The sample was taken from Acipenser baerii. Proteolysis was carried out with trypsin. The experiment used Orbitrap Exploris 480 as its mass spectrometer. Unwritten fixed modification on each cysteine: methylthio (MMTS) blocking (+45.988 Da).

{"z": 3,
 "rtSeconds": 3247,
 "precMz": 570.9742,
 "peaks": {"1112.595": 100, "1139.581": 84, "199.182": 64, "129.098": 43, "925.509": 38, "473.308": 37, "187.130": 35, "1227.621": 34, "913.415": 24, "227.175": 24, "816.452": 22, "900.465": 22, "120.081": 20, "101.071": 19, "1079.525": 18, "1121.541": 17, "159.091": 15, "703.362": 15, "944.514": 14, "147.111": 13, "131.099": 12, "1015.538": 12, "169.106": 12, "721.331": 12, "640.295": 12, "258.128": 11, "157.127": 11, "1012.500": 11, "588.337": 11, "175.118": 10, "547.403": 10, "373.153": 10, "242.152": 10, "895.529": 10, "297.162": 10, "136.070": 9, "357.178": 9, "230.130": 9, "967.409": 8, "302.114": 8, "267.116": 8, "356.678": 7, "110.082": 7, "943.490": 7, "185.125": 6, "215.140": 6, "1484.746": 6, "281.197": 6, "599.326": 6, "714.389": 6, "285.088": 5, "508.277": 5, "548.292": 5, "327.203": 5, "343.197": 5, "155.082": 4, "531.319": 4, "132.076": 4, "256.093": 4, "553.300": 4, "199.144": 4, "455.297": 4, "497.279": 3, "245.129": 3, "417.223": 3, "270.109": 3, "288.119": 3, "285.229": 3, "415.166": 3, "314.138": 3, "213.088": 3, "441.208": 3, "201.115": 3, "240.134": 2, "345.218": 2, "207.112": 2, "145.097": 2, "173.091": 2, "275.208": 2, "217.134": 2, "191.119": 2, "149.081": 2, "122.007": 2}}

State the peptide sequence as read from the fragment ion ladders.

The precursor is at m/z 570.9742, its charge is 3+, and its neutral mass is 1709.901 Da.

The y series goes from the C-terminus, and its starting value is water plus a proton (19.018):
y1 147.111: +128.093 = K
y2 275.208: +128.097 = K
y4 473.308: +198.100 = a gap that may be P + T (this step gives no order)
y5 588.337: +115.029 = D
y6 703.362: +115.025 = possibly D
y7 816.452: +113.090 = L/I
y8 944.514: +128.062 = Q
y9 1015.538: +71.024 = A
y10 1112.595: +97.057 = P
y11 1227.621: +115.026 = D
y13 1484.746: +257.125 = a gap that may be A + W, or E + K (this step gives no order)
The gap from the last y ion to the whole peptide (MH+) is 226.16, which corresponds to possibly L/I + L/I

b ions, from the N-terminus, starting at a proton (1.007):
b2 227.175: +226.168 = possibly L/I + L/I
b ion 599.326: +372.151 = possibly W + W

Combined: (226.168 Da)(257.125 Da)DPAQL(115.025 Da)D(198.100 Da)KK. These steps give only the mass of each gap. L = Leu or Ile.

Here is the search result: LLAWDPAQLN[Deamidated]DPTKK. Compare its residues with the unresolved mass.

Gap 226.168 -> LL (226.168)
Gap 257.125 -> AW (257.116)
Gap 115.025 -> N[Deamidated] (115.027)
Gap 198.100 -> PT (198.100)
Its calculated mass is 1709.899 Da, and the precursor gives 1709.901.

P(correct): 99%
Assignments: 1112.595 -> y10, 199.182 -> a2, 473.308 -> y4, 1227.621 -> y11, 227.175 -> b2, 816.452 -> y7, 101.071 -> Imm-Q, 159.091 -> Imm-W, 703.362 -> y6, 944.514 -> y8, 147.111 -> y1, 1015.538 -> y9, 640.295 -> internal PAQLN[Deamidated]D, 588.337 -> y5, 373.153 -> internal AWD, 357.178 -> internal QLN[Deamidated], 1484.746 -> y13, 599.326 -> b5, 508.277 -> y9^2, 548.292 -> y10-17^2, 327.203 -> internal PTK, 455.297 -> y4-18, 275.208 -> y2